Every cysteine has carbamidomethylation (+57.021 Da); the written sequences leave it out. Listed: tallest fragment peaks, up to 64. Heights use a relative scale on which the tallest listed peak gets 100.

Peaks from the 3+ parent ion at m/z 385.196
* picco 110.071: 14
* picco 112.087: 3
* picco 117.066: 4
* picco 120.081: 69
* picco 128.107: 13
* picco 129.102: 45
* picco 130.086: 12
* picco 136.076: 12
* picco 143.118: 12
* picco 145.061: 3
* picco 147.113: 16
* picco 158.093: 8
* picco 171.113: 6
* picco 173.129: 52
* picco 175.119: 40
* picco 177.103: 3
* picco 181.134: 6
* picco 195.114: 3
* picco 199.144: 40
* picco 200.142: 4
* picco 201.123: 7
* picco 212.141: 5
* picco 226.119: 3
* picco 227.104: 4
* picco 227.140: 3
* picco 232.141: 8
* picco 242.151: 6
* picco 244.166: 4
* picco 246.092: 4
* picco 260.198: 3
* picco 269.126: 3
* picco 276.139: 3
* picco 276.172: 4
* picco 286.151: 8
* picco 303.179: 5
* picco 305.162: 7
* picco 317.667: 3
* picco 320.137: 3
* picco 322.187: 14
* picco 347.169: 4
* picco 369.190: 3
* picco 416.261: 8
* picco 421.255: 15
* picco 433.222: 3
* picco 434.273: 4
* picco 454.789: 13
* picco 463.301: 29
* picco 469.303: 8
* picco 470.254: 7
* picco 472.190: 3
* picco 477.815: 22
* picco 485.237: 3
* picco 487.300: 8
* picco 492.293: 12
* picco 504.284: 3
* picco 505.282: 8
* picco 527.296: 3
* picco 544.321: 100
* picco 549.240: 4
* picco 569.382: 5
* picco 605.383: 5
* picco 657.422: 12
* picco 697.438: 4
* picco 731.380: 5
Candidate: FKM(ox)PEMNIK (99%)
Formula: C51H84N12O14S2
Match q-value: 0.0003
Precursor neutral mass: 1152.566 Da
Order not shown by the fragments: F1-K2, M6-N7
Assignments:
147.113 y1
260.198 y2
505.282 y4
317.667 y5^2
731.380 y6
276.172 b2
129.102 y1-18
130.086 y1-17
120.081 imm F

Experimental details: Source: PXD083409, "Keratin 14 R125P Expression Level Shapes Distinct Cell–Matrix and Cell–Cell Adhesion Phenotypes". The sample is from Homo sapiens. Cells grown 72 h, crosslinked with DTBP, lysed in RIPA, cell bodies washed off, adhesion complexes scraped, acetone-precipitated, in-gel trypsin digested; nanoLC-MS/MS (UltiMate 3000, Q Exactive HF, 60 min gradient), Mascot/Scaffold spectral counting. The sample: material: integrin adhesion complexes from keratinocytes; time: 72 h culture; extract: DTBP-crosslinked integrin adhesion complex isolation, in-gel trypsin digestion. For digestion, trypsin was used. Analysis was carried out on Q Exactive HF.